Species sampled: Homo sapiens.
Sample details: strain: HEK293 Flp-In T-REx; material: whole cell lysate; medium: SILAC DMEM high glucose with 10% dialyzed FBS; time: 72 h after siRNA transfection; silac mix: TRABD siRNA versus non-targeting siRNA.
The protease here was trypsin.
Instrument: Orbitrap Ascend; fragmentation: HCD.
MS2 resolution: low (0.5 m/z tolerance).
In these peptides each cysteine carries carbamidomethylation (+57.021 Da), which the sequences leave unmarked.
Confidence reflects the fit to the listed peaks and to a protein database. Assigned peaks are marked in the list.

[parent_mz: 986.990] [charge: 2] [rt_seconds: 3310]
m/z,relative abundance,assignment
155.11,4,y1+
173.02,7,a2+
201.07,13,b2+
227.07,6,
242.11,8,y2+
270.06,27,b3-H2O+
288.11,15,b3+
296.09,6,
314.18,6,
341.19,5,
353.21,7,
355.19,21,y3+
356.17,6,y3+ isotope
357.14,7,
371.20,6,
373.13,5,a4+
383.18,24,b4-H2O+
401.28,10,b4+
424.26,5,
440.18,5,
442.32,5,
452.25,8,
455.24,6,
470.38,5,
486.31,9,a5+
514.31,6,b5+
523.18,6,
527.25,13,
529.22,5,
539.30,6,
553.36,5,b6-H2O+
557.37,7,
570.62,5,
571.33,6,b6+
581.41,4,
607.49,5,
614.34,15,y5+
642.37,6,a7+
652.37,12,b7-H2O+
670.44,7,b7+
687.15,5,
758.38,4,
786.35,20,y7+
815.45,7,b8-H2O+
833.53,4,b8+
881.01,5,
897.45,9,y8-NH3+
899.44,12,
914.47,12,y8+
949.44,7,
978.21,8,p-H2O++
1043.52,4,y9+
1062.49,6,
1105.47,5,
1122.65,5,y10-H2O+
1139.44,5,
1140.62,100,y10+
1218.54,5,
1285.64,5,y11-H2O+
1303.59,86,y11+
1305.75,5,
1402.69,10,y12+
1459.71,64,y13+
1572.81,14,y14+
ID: AESLIGVYPEQGDCVISK(+8) (prob. 0.99)
PTMs: a heavy SILAC label on K18 | Elemental formula: C79[13C]6H137N19[15N]2O30S | Matched intensity: 75% | Backbone bonds with an ion: 14 of 17 | Source protein: Structural maintenance of chromosomes protein 1A (SMC1A, Q14683) | Organism: Homo sapiens